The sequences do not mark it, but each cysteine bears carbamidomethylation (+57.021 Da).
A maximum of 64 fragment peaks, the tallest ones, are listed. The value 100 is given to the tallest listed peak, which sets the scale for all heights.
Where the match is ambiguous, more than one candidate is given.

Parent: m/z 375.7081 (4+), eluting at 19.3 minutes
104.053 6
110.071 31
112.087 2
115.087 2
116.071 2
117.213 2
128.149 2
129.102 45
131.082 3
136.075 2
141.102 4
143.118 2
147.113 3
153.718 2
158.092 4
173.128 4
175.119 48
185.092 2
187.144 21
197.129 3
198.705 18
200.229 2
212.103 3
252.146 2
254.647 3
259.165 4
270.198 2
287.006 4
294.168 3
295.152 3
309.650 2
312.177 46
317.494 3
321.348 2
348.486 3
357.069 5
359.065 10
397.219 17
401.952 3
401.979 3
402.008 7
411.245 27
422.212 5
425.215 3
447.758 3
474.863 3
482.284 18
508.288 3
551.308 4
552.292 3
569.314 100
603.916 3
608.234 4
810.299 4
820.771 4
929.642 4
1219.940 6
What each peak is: 175.119: y1 | 312.177: y2 | 411.245: y3 | 482.284: y4 | 569.314: y5 | 129.102: b2(2+) | 158.092: y1-17 | 294.168: y2-18 | 295.152: y2-17 | 551.308: y5-18 | 552.292: y5-17 | 104.053: M immonium | 110.071: H immonium | 112.087: R-17 immonium
Call: KKGGAM[Oxidation]QTISAVHR (highly likely)
Theoretical neutral mass: 1498.8038 Da
Intensity explained: 64%
Cleavages seen: 6 of 13
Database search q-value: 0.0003
Protein match: Paramyosin (A0A3Q0KIL4)
Position in protein: 626-639
Precursor neutral mass: 1498.803 Da

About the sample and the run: Source organism: Schistosoma mansoni. The digest was prepared with trypsin.